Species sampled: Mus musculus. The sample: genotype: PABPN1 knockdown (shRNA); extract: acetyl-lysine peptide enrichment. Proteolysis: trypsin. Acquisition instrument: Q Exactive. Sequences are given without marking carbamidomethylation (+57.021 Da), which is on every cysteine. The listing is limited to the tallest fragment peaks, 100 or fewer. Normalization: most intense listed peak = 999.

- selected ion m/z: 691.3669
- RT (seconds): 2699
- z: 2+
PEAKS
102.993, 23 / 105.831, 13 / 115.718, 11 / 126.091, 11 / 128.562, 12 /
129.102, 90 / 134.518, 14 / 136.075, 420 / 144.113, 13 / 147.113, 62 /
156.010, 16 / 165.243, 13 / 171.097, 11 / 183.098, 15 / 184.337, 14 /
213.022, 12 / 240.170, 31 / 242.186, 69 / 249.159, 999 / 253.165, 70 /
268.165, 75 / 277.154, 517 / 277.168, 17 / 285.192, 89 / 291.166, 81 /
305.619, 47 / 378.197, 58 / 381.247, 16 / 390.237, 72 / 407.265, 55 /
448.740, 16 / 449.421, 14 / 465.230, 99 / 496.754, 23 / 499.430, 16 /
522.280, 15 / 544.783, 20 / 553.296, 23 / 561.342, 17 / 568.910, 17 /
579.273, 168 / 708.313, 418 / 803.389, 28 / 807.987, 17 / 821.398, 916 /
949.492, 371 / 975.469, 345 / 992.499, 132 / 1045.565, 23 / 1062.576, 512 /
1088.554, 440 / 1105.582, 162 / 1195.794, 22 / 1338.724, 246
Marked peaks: y1 +K at 147.11 | y3 +GS at 291.17 | y4 +S at 378.20 | y5 +S at 465.23 | y6 +N at 579.27 | y7 +E at 708.31 | y8 +L at 821.40 | y9 +K(carb) at 992.50 | y9 2+ at 496.75 | y10 +L at 1105.58 | y10 2+ at 553.30 | b2 +YI at 277.15 | b3 +L at 390.24 | b4 +K(carb) at 561.34 | y1-H2O at 129.10 | y8-H2O at 803.39 | y9-NH3 at 975.47 | y10-NH3 at 1088.55 | y10-NH3 2+ at 544.78 | a2 at 249.16 | int. LK(carb) at 285.19 | imm(Y) at 136.08
Candidate peptides:
1. YILK(carb)LENSSGSK [highly likely]
Chemical formula: C60H100N16O21 | Calculated monoisotopic mass: 1380.7249 Da | Precursor error: -4.1 ppm | Matched intensity: 74% | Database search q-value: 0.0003 | Protein match: Titin (Ttn, A2ASS6) | Position in protein: 25882-25893 | Observed mass: 1380.719 Da | Residues whose order the peaks leave open: Y1-I2, G10-S11